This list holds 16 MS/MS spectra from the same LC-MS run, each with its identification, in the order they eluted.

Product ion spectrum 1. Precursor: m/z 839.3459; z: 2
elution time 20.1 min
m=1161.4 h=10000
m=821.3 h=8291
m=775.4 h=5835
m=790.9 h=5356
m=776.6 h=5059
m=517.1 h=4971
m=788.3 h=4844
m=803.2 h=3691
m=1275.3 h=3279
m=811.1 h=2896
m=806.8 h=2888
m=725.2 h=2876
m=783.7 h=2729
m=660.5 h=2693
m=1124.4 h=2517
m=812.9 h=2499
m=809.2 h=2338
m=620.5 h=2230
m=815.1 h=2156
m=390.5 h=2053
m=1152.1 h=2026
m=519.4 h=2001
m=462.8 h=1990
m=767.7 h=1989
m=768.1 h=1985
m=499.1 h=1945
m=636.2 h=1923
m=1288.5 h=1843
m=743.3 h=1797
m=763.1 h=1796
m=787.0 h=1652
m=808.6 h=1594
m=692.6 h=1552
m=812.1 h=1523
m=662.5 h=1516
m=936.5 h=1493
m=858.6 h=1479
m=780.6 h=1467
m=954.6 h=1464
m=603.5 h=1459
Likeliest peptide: DTDANPQDNSTEGTGR, probability 90%
Peak labels: 499.1: b5-H2O; 517.1: b5; 519.4: y5; 725.2: b7-NH3; 821.3: y8; 936.5: y9; 1161.4: y11; 1275.3: y12; 1288.5: b12

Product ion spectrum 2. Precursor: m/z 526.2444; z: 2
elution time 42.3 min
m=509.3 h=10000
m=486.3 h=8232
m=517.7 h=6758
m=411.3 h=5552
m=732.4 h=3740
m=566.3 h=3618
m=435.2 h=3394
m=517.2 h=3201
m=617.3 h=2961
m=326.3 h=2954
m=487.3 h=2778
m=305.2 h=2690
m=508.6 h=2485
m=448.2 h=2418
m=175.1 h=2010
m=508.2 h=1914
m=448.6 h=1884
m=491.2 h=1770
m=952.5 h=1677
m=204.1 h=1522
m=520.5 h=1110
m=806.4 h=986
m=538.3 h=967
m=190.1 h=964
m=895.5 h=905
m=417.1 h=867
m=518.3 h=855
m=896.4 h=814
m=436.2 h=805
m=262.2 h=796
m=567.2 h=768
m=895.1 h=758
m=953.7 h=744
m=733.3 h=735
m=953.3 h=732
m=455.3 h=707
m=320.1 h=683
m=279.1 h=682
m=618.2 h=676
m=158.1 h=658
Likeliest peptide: VGYDMPGQGK, probability 99%
Peak labels: 204.1: y2; 320.1: b3; 417.1: b4-H2O; 435.2: b4; 436.2: b4 M+1; 448.2: y8 2+; 486.3: y5; 487.3: y5 M+1; 517.7: precursor-H2O 2+; 538.3: a5; 566.3: b5; 567.2: b5 M+1; 617.3: y6; 618.2: y6 M+1; 732.4: y7; 733.3: y7 M+1; 895.5: y8; 952.5: y9; 953.3: y9 M+1

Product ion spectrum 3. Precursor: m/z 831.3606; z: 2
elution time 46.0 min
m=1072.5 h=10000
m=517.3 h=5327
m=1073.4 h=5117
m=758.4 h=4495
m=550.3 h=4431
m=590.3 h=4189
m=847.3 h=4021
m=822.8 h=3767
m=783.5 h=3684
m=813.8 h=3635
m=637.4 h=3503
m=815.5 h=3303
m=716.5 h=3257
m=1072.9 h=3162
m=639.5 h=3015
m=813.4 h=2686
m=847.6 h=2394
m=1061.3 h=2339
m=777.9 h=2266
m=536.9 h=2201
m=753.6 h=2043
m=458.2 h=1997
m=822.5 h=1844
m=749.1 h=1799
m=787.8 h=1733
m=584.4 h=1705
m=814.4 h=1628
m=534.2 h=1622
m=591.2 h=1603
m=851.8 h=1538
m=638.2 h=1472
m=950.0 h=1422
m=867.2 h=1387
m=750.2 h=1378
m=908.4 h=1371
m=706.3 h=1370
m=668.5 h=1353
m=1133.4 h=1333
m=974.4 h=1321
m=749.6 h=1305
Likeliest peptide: FPSEEPQPAEGC(+57.02)ASR, probability 90%
Peak labels: 536.9: y10 2+; 550.3: y5; 590.3: b5; 591.2: b5 M+1; 815.5: b7; 822.5: precursor-H2O 2+; 847.3: y8; 1072.5: y10

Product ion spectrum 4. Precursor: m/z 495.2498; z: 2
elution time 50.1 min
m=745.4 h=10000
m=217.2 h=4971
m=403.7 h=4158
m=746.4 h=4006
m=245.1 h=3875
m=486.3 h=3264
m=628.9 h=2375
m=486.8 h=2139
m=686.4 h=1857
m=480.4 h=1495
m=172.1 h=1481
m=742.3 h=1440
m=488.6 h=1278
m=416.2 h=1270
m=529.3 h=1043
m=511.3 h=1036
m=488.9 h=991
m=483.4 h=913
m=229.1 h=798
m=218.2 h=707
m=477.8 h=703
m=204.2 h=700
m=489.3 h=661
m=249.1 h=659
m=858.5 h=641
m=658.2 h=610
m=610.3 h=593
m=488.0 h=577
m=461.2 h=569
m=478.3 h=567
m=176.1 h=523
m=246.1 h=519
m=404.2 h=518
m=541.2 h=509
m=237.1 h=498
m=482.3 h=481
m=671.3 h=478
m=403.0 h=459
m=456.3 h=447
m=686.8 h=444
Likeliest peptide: MISELPDGK, probability 99%
Peak labels: 204.2: y2; 217.2: a2; 245.1: b2; 416.2: y4; 461.2: b4; 486.3: precursor-H2O 2+; 511.3: y5-H2O; 529.3: y5; 658.2: y6; 671.3: b6; 745.4: y7; 746.4: y7 M+1; 858.5: y8

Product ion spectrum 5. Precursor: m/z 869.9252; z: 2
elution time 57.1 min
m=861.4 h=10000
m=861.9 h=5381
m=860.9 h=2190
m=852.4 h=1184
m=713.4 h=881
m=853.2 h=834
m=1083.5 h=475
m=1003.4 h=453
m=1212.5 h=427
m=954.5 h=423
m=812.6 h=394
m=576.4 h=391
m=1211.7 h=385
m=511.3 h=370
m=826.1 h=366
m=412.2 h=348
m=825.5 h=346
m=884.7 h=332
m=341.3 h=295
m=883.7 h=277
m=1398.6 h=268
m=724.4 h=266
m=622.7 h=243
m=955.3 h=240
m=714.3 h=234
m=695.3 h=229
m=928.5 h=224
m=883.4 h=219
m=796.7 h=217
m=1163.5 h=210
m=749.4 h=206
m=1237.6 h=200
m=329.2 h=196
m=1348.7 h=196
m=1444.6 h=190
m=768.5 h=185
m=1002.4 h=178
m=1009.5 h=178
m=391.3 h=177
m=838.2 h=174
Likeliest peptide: QNEGVQEAAVHNALMK, probability 99%
Peak labels: 391.3: y3; 412.2: b4-NH3; 511.3: b5-NH3; 576.4: y5; 695.3: y6-H2O; 713.4: y6; 714.3: y6 M+1; 812.6: y7; 861.4: precursor-H2O 2+; 861.9: precursor-NH3 2+; 883.7: y8; 954.5: y9; 955.3: y9 M+1; 1009.5: b10-NH3; 1083.5: y10; 1163.5: b11; 1211.7: y11; 1348.7: b13

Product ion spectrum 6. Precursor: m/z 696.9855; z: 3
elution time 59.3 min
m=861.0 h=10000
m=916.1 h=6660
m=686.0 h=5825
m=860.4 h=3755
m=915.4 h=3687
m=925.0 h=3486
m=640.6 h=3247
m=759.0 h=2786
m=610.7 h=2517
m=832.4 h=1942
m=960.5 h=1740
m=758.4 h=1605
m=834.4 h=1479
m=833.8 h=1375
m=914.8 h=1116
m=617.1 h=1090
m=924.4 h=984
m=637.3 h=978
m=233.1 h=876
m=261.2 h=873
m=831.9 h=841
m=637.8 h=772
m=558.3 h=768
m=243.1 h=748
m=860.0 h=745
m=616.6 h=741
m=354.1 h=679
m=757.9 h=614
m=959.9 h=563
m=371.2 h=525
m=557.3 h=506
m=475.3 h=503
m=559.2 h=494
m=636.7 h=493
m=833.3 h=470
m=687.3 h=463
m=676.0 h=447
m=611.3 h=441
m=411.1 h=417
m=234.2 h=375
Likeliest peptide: GNAQGFEIC(+57.02)TVNHADGGSVR, probability 90%
Peak labels: 243.1: b3; 354.1: b4-NH3; 371.2: b4; 411.1: b5-NH3; 475.3: y5; 558.3: b6-NH3; 636.7: y12 2+; 687.3: b7-NH3; 757.9: y14 2+; 831.9: y15 2+; 860.0: y16 2+; 914.8: y17-H2O 2+; 924.4: y17 2+; 960.5: b9-NH3

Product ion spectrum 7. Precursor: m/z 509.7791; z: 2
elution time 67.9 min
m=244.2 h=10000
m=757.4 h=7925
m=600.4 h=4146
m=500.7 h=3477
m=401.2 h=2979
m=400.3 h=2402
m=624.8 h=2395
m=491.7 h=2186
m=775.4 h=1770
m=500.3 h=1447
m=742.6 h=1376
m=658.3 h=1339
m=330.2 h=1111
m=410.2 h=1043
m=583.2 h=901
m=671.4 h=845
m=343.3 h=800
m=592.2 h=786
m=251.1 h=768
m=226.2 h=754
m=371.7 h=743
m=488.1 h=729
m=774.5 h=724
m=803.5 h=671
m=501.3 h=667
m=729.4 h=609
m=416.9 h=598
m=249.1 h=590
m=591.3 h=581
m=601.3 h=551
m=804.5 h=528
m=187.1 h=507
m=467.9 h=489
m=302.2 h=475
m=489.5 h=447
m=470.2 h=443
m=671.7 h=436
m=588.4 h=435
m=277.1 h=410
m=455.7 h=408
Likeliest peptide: EFAASLGVPK, probability 99%
Peak labels: 226.2: y2-H2O; 244.2: y2; 249.1: a2; 277.1: b2; 330.2: b3-H2O; 343.3: y3; 371.7: y8 2+; 400.3: y4; 401.2: b4-H2O; 500.7: precursor-H2O 2+; 591.3: a6; 600.4: y6; 658.3: b7-H2O; 671.4: y7; 742.6: y8; 757.4: b8-H2O; 775.4: b8

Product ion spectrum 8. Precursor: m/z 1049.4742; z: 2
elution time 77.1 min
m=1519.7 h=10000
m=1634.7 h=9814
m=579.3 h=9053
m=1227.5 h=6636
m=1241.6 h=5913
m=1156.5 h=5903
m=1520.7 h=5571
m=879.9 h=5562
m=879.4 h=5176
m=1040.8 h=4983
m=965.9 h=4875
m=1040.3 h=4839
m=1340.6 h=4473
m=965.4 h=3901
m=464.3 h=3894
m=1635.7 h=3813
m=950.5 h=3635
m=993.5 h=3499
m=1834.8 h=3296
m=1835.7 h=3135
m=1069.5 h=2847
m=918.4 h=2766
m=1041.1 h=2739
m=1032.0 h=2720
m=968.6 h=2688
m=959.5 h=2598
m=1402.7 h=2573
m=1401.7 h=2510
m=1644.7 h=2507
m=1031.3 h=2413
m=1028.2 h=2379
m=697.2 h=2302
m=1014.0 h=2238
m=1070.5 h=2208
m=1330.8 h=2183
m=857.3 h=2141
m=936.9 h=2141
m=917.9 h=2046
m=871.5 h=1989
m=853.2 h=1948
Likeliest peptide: GEAQLC(+57.02)VLASSC(+57.02)NEPAYTK, probability 90%
Peak labels: 464.3: y4-H2O; 579.3: y5; 857.3: y15 2+; 871.5: b8; 965.4: y8-NH3; 1040.8: precursor-H2O 2+; 1069.5: y9; 1070.5: y9 M+1; 1156.5: y10; 1227.5: y11; 1340.6: y12; 1519.7: b14; 1520.7: b14 M+1

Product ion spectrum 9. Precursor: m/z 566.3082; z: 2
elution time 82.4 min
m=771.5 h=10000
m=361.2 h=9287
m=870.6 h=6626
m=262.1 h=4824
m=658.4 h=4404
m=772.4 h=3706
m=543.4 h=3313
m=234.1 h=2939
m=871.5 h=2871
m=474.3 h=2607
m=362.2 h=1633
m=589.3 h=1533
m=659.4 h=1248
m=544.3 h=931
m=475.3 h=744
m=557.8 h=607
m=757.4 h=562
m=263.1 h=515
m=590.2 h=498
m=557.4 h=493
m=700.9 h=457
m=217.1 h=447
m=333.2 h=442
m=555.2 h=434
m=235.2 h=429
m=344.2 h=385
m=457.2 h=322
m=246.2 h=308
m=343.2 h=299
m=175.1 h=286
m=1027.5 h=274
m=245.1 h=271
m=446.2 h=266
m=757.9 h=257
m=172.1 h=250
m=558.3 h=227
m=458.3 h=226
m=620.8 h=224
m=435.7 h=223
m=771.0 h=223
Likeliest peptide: NFVLDPSIAR, probability 99%
Peak labels: 175.1: y1; 234.1: a2; 245.1: b2-NH3; 246.2: y2; 262.1: b2; 333.2: a3; 343.2: b3-H2O; 344.2: b3-NH3; 361.2: b3; 362.2: b3 M+1; 435.7: y8 2+; 457.2: b4-NH3; 474.3: b4; 475.3: b4 M+1; 543.4: y5; 544.3: y5 M+1; 557.4: precursor-H2O 2+; 589.3: b5; 590.2: b5 M+1; 658.4: y6; 659.4: y6 M+1; 771.5: y7; 772.4: y7 M+1; 870.6: y8; 871.5: y8 M+1

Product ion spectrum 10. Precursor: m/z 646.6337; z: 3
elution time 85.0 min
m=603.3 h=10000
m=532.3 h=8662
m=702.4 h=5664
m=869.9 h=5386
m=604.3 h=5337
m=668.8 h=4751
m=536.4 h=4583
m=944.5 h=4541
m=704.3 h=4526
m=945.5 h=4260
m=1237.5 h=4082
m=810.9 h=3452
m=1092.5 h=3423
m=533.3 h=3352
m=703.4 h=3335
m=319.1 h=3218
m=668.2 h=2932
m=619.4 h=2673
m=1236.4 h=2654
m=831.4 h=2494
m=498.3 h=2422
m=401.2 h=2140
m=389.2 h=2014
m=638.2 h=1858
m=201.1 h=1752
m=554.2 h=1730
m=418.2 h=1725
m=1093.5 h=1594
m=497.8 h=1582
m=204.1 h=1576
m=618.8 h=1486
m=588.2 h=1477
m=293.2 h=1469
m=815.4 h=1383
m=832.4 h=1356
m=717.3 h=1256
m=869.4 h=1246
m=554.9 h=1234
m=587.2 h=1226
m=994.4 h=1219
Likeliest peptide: SLAEGEEVEYEVANVDGK, probability 99%
Peak labels: 201.1: b2; 204.1: y2; 319.1: y3; 401.2: b4; 418.2: y4; 497.8: y9 2+; 532.3: y5; 533.3: y5 M+1; 554.2: b10 2+; 587.2: b6; 603.3: y6; 618.8: b11 2+; 668.2: b12 2+; 702.4: y7; 703.4: y7 M+1; 704.3: b13 2+; 810.9: b15 2+; 815.4: b8; 831.4: y8; 832.4: y8 M+1; 869.9: y16 2+; 944.5: b9; 994.4: y9; 1236.4: b11

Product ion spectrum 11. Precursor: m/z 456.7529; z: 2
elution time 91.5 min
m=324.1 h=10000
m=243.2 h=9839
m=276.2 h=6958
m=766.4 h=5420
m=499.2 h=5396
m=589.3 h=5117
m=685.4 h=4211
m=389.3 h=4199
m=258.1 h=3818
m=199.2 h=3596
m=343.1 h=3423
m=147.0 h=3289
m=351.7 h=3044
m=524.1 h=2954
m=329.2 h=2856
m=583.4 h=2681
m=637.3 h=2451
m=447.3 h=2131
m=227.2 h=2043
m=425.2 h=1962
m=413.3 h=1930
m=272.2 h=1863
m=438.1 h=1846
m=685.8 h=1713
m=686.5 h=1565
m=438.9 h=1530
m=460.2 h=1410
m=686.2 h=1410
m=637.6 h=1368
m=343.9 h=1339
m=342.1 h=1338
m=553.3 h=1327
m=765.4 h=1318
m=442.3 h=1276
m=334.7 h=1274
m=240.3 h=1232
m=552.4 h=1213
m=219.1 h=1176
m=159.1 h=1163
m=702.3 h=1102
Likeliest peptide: (-17.03)-QVLEALEK, probability 99%
Peak labels: 147.0: y1; 258.1: y2-H2O; 276.2: y2; 324.1: b3; 351.7: y6 2+; 389.3: y3; 425.2: a4; 460.2: y4; 524.1: b5; 589.3: y5; 637.3: b6; 702.3: y6; 766.4: b7

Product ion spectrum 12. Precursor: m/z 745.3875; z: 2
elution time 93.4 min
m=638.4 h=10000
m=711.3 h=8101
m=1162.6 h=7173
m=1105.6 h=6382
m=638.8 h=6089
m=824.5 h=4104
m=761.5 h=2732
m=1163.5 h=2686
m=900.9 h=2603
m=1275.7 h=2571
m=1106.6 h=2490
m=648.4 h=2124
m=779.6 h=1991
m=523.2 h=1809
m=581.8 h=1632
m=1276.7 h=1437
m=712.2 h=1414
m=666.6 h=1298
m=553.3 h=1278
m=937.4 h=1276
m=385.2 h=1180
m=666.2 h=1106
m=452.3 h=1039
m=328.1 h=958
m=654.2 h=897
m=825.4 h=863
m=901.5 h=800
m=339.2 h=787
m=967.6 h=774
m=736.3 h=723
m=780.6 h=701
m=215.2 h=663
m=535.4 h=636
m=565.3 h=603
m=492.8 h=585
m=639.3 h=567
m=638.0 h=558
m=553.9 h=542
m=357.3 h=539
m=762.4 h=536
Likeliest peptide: TIIGPALIGMDC(+57.02)TK, probability 99%
Peak labels: 215.2: b2; 328.1: b3; 357.3: a4; 385.2: b4; 523.2: y4; 535.4: b6-H2O; 553.3: b6; 581.8: y11 2+; 638.4: y12 2+; 648.4: b7-H2O; 654.2: y5; 666.6: b7; 711.3: y6; 712.2: y6 M+1; 736.3: precursor-H2O 2+; 761.5: b8-H2O; 762.4: b8-H2O M+1; 779.6: b8; 780.6: b8 M+1; 824.5: y7; 825.4: y7 M+1; 937.4: y8; 967.6: b10; 1105.6: y10; 1106.6: y10 M+1; 1162.6: y11; 1163.5: y11 M+1; 1275.7: y12; 1276.7: y12 M+1

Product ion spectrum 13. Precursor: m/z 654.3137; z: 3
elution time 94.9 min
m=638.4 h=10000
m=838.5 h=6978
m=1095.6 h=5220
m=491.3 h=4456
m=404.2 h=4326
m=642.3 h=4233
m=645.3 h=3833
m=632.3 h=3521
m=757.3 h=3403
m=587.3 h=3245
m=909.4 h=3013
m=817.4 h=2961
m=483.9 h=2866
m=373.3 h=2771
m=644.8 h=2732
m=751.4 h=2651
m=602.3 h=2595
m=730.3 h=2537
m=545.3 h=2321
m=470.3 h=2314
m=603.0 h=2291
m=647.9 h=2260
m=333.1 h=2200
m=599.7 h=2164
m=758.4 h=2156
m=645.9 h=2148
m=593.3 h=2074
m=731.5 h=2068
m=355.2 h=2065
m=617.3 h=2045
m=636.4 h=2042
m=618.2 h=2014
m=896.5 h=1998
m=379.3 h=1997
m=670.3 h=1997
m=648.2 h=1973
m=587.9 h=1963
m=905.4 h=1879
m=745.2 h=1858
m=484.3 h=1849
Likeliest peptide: TAAELGVDGELAAMC(+57.02)VEPK, probability 90%
Peak labels: 355.2: b4-H2O or y3-H2O; 373.3: y3 or b4; 599.7: b13 2+; 603.0: y11 2+; 632.3: y5; 642.3: b7; 745.2: b15 2+ or y6-H2O; 757.3: b8; 758.4: b8 M+1; 817.4: y7-NH3; 905.4: y8

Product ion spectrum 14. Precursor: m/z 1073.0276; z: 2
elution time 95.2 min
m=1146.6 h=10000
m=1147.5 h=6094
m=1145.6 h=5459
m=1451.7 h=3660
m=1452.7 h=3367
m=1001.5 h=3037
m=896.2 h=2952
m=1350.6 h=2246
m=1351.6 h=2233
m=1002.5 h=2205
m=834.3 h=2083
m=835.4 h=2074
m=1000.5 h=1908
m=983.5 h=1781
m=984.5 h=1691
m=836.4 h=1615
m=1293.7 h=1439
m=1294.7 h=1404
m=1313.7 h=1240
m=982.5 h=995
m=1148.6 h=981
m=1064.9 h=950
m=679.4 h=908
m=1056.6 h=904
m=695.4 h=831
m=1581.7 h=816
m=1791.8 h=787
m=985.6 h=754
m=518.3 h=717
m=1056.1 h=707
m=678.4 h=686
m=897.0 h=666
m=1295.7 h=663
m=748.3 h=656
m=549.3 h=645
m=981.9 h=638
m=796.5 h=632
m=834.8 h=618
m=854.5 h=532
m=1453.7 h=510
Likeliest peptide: ALGNPLETGFPTISNDQSGAR, probability 90%
Peak labels: 518.3: y5; 549.3: b6-NH3; 678.4: b7-NH3; 695.4: b7; 796.5: b8; 834.3: y8; 982.5: b10-H2O; 983.5: b10-NH3; 1000.5: b10; 1064.9: precursor-NH3 2+; 1145.6: y11; 1293.7: b13-H2O

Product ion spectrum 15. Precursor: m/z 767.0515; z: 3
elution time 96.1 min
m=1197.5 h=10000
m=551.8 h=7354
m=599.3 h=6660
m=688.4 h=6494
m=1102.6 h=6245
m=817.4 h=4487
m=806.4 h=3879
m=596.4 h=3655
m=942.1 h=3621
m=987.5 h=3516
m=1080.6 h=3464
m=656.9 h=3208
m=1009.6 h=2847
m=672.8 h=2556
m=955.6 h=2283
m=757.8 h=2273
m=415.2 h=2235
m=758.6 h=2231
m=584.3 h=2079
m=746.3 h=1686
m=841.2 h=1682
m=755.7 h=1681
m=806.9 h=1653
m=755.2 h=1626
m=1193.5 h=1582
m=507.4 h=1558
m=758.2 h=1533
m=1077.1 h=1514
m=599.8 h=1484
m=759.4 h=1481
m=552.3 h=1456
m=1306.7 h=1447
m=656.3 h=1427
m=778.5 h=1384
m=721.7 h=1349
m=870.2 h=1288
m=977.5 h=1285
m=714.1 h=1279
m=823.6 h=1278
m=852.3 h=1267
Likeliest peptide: GIHAPVLPGIM(+15.99)PINNYGGFC(+57.02)R, probability 90%
Peak labels: 551.8: b11 2+; 596.4: y5; 599.3: y10 2+; 656.9: b13 2+; 672.8: y11 2+; 688.4: b7; 714.1: b14 2+; 757.8: y13 2+; 806.4: y14 2+; 852.3: b16 2+; 955.6: b10; 987.5: y8; 1102.6: b11; 1197.5: y10

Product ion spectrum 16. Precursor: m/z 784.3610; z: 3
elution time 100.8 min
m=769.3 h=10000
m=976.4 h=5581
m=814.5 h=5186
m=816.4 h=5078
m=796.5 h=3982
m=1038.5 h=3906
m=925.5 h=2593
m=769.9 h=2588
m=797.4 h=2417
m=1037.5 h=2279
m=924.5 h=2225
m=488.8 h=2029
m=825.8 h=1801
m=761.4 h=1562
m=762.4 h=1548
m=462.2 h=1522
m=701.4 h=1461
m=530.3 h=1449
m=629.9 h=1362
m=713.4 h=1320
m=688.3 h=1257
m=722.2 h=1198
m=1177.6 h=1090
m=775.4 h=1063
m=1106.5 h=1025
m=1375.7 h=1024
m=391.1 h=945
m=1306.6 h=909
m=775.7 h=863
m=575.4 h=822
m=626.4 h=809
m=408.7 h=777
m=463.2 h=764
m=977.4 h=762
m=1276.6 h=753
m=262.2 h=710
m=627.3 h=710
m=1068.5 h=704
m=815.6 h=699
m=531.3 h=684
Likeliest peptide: NTPFQLLPDSYVC(+57.02)PNC(+57.02)NSPK, probability 90%
Peak labels: 408.7: y7 2+; 488.8: y8 2+; 629.9: b11-H2O 2+; 688.3: b12 2+; 701.4: b6; 769.3: y13 2+; 796.5: b7-H2O; 797.4: b7-H2O M+1; 814.5: b7; 815.6: b7 M+1; 816.4: y7; 825.8: y14 2+; 976.4: y8; 977.4: y8 M+1; 1068.5: y18 2+; 1276.6: b11; 1375.7: b12

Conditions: The sample under study is from Prymnesium parvum. Bottom-up label-free proteomics of the haptophyte alga Prymnesium parvum strain 12B1, aimed at finding tryptic peptides that confirm expression of the putative giant PKZILLA polyketide synthase proteins. One cell pellet was digested and injected three times as technical replicates. Sample conditions: strain: 12B1; material: lyophilized cell pellet; extract: tryptic peptides (urea/SDS lysate). Digestion: trypsin. Setup: Orbitrap Fusion, CID. Expect fragment mass errors of up to 0.5 m/z.